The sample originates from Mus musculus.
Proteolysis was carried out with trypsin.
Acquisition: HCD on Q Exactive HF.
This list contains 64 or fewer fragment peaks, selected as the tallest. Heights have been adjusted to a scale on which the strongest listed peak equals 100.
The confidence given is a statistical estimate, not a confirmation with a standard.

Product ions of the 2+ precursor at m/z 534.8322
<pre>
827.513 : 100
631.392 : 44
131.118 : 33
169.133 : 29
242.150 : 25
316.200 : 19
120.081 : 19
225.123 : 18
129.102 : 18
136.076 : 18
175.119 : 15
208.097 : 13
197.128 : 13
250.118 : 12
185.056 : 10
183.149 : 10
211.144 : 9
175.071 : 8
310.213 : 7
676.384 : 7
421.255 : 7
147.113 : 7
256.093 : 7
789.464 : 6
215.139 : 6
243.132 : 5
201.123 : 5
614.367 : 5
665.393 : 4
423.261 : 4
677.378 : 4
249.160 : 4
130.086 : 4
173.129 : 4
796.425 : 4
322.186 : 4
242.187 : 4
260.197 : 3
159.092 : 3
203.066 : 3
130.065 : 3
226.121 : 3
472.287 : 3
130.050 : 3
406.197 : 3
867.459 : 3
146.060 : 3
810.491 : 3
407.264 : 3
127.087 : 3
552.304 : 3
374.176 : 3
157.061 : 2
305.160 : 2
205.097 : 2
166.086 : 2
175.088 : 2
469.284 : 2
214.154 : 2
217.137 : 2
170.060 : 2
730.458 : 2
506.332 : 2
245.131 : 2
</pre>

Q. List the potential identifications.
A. LQPVPIVFR
Chance of being right: 99%

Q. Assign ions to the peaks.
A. y(7) = 827.513, y(5) = 631.392, internal PV-CO = 169.133, b(2) = 242.150, y(5)^2+ = 316.200, F immonium = 120.081, b(2)-NH3 = 225.123, y(1) = 175.119, internal PV = 197.128, internal PI-CO = 183.149, internal PI = 211.144, internal VPI = 310.213, y(3) = 421.255, y(5)-NH3 = 614.367, y(2) = 322.186, y(7)-NH3 = 810.491, internal PVPI = 407.264, y(2)-NH3 = 305.160, a(2) = 214.154, y(6) = 730.458, internal PVPIV = 506.332

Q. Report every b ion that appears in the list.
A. b2.

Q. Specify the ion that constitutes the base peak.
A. The identity of the m/z 827.513 peak is y(7): the last 7 residues (PVPIVFR), charge 1+.